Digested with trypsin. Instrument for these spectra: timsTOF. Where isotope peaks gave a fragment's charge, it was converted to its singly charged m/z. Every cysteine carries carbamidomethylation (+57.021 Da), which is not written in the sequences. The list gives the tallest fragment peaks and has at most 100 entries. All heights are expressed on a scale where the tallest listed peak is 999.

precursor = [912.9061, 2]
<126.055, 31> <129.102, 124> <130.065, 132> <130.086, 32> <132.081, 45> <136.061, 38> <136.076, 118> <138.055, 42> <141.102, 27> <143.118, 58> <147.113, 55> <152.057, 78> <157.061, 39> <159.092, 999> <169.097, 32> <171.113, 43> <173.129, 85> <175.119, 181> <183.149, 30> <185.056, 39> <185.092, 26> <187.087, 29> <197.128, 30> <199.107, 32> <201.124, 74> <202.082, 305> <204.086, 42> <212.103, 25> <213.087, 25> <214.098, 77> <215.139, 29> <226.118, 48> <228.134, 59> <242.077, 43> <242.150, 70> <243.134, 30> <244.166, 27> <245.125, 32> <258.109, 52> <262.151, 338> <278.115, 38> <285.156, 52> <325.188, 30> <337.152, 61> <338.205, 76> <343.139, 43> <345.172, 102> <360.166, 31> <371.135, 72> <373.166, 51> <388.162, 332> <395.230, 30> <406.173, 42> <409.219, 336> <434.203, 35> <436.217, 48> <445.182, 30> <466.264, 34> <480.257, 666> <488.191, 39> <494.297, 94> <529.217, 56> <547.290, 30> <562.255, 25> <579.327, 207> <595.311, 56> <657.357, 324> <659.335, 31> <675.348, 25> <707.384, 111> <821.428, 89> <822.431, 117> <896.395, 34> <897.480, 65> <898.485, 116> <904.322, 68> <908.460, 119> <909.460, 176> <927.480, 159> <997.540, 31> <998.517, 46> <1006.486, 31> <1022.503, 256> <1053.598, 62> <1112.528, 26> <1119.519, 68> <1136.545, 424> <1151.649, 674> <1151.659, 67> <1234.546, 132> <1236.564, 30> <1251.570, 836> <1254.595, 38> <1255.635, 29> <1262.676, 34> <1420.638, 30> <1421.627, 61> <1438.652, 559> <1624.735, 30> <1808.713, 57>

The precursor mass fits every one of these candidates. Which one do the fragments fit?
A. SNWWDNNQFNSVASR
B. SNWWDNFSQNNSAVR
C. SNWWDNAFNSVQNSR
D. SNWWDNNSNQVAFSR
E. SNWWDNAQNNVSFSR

SNWWDNNSNQVAFSR, choice D. A count of matched b and y ions gives 8 for A, 6 for B, 7 for C, 13 for D and 9 for E.

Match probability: 0.99
Peak assignments: 143.118 VA-CO internal; 159.092 imm(W); 171.113 VA internal; 175.119 y_1; 185.056 b_2-NH3; 202.082 b_2; 228.134 QV internal; 245.125 y_2-NH3; 262.151 y_2; 345.172 WW-CO internal; 360.166 a_3; 371.135 b_3-NH3; 373.166 WW internal; 388.162 b_3; 409.219 y_3; 480.257 y_4; 488.191 WWD internal; 579.327 y_5; 707.384 y_6; 821.428 y_7; 908.460 y_8; 1022.503 y_9; 1119.519 y_10-NH3; 1136.545 y_10; 1234.546 y_11-NH3; 1251.570 y_11; 1420.638 y_12-NH3